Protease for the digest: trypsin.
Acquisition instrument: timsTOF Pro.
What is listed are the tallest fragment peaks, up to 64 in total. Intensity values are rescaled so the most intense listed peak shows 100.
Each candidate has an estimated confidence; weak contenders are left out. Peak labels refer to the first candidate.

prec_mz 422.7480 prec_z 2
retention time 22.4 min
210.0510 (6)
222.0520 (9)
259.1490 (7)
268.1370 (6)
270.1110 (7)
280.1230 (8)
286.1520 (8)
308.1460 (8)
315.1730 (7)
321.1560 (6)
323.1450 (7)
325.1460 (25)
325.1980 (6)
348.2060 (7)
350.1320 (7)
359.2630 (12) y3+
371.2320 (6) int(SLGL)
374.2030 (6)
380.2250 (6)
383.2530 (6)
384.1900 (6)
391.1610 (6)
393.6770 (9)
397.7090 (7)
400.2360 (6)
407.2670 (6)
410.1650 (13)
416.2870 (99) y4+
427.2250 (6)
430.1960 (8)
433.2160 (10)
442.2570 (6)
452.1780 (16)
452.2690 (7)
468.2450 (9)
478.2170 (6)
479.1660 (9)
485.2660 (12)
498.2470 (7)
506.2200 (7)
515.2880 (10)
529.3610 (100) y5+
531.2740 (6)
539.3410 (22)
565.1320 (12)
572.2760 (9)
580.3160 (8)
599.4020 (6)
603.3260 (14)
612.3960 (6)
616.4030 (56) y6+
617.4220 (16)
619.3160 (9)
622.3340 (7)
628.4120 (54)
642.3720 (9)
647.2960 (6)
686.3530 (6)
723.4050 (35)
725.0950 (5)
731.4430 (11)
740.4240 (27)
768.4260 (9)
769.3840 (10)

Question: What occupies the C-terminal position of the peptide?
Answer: Lysine, K.

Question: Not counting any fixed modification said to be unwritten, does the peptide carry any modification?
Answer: Negative.

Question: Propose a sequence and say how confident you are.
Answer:
#1 NNSLGLVK (confidence 98%)

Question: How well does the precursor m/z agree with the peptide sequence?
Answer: Theory gives m/z 422.7480; the error is then 0.0 ppm.

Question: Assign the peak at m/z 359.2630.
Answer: m/z 359.2630: y3+, the last 3 residues (LVK), charge 1+.

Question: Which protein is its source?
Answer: Murein L,D-transpeptidase YcbB/YkuD (SAMN05444388_101617, A0A1M5GY55), residues 416 to 423 (other genes whose proteins hold it: 2).